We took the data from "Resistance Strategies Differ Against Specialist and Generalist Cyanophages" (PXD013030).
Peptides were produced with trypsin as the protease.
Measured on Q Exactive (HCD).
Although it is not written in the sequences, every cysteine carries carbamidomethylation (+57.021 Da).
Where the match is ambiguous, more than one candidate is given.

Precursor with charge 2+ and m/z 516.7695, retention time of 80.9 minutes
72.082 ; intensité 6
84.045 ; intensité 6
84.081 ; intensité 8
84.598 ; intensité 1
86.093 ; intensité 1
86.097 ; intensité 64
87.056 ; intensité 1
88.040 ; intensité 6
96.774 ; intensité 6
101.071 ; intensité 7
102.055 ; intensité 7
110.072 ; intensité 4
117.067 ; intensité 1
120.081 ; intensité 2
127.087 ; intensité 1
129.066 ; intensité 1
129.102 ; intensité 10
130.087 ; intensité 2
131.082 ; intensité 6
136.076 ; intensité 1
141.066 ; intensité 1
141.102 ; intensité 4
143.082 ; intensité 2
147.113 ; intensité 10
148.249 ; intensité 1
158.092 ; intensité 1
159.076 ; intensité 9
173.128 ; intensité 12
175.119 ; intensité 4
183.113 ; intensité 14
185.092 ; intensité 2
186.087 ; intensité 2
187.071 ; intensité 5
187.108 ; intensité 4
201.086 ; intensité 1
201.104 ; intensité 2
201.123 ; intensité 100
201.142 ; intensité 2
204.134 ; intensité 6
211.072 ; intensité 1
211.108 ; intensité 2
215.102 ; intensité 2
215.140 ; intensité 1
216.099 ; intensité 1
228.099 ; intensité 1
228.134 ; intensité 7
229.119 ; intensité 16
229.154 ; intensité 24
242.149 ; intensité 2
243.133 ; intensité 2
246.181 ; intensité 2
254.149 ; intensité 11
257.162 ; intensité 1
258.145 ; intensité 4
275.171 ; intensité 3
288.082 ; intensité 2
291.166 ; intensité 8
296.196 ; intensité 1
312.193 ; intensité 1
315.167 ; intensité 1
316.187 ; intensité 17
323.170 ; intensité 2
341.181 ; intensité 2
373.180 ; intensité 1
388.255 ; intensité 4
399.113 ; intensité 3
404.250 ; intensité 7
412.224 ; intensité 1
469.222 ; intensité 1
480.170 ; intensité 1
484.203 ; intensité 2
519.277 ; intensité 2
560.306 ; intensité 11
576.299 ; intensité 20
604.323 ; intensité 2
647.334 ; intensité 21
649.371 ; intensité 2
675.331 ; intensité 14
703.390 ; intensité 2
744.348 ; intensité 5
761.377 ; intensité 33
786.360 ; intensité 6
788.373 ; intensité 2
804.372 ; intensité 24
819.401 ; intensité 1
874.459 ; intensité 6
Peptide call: ASLNAGDLSGK
P(correct): 99%
PTMs: none
Molecular formula: C42H73N13O17
Theoretical neutral mass: 1031.5247 Da
Mass error: -0.3 ppm
Intensity explained: 40%
Backbone bonds with an ion: 9 of 10
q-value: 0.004
Measured neutral mass: 1031.524 Da
Fragment assignments: 84.081 (Imm-K-NH3), 86.097 (Imm-L/I), 87.056 (Imm-N), 88.040 (Imm-D), 129.102 (y1-H2O+), 130.087 (y1-NH3+), 131.082 (a2+), 141.066 (b2-H2O+), 147.113 (y1+), 159.076 (b2+), 187.108 (y2-NH3+), 204.134 (y2+), 254.149 (b3-H2O+), 258.145 (int LSG), 291.166 (y3+), 315.167 (y7-H2O++), 404.250 (y4+), 519.277 (y5+), 576.299 (y6+), 647.334 (y7+), 744.348 (y8-NH3+), 761.377 (y8+), 874.459 (y9+)